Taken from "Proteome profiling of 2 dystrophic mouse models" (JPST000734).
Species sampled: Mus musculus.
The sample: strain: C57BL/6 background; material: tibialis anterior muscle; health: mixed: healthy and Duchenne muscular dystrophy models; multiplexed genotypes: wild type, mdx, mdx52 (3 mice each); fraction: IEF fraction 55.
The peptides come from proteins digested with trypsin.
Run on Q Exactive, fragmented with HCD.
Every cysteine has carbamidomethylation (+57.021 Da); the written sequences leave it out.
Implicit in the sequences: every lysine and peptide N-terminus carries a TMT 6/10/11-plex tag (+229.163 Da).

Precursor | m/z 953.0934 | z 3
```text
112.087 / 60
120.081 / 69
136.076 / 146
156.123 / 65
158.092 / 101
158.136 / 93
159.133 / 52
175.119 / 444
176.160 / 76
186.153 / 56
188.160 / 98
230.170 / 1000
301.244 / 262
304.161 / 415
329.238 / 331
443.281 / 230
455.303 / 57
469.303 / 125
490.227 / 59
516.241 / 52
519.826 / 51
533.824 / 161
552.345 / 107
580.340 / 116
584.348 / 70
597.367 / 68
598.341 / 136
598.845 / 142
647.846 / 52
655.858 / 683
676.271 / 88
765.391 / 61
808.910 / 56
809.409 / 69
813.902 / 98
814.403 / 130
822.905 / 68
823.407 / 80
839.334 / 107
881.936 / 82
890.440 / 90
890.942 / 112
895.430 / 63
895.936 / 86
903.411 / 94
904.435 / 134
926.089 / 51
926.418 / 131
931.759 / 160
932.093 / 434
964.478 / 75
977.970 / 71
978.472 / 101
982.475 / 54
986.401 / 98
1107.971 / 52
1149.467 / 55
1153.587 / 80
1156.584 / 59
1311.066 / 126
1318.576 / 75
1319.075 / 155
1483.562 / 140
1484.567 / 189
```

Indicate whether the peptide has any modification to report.
Modified: yes (oxidation on M15).

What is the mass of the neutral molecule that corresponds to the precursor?
Result 2856.258 Da; calc: (m/z − 1.00728) × 3.

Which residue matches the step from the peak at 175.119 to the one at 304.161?
The observed gap, 129.042, agrees with the residue mass of glutamate (E), 129.043.

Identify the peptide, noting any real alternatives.
1. VNHKEEDSCSYFYCM[Oxidation]EER	high

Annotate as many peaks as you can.
175.119 (y1) | 304.161 (y2) | 329.238 (b1) | 443.281 (b2) | 580.340 (b3) | 469.303 (b4^2) | 533.824 (b5^2) | 598.341 (b6^2) | 655.858 (b7^2) | 822.905 (b10^2) | 904.435 (b11^2) | 977.970 (b12^2) | 158.092 (y1-NH3) | 516.241 (y4-CH4SO) | 676.271 (y5-CH4SO) | 839.334 (y6-CH4SO) | 986.401 (y7-CH4SO) | 1149.467 (y8-CH4SO) | 1483.562 (y11-CH4SO) | 813.902 (b10-H2O^2) | 895.430 (b11-H2O^2) | 301.244 (a1) | 552.345 (a3) | 931.759 (parent-CH4SO^3) | 112.087 (immonium R-NH3) | 120.081 (immonium F) | 136.076 (immonium Y) | 230.170 (intact tag) | 598.845 (b6^2+i) | 814.403 (b10-H2O^2+i) | 823.407 (b10^2+i) | 895.936 (b11-H2O^2+i) | 932.093 (parent-CH4SO^3+i) | 978.472 (b12^2+i) | 1484.567 (y11-CH4SO+i)

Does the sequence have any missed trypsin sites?
No cut occurred after K4, so the count is 1.